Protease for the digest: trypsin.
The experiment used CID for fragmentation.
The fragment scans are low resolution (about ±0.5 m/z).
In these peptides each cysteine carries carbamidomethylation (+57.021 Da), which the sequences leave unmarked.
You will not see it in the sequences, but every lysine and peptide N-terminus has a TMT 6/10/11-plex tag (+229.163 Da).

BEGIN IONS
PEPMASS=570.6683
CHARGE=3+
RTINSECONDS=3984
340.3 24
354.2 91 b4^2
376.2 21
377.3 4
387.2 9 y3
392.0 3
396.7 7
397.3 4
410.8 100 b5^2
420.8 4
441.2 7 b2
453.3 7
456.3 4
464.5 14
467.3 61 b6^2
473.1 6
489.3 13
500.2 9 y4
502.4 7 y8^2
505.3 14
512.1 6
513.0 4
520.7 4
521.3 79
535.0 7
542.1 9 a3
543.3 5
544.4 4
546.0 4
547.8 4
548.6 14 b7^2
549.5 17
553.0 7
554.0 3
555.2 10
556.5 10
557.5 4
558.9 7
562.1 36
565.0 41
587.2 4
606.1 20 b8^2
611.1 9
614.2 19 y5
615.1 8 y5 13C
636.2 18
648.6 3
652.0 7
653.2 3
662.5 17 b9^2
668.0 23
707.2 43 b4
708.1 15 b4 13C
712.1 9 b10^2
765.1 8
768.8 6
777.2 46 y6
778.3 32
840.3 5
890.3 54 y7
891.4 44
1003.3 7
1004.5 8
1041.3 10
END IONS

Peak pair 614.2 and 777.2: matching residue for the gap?
The gap equals 163.0 and corresponds to tyrosine (Y), which has a residue mass of 163.1.

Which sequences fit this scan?
PNEHILYNLVLR
Estimated confidence: 99%

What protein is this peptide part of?
FHF complex subunit HOOK interacting protein 2A (Fhip2a, Q8CDM8), residues 482 to 493.

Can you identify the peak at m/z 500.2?
The peak at m/z 500.2 belongs to y4, i.e. the last 4 residues (LVLR), charge 1+.

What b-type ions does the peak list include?
b2, b4, b5, b6, b7, b8, b9 and b10.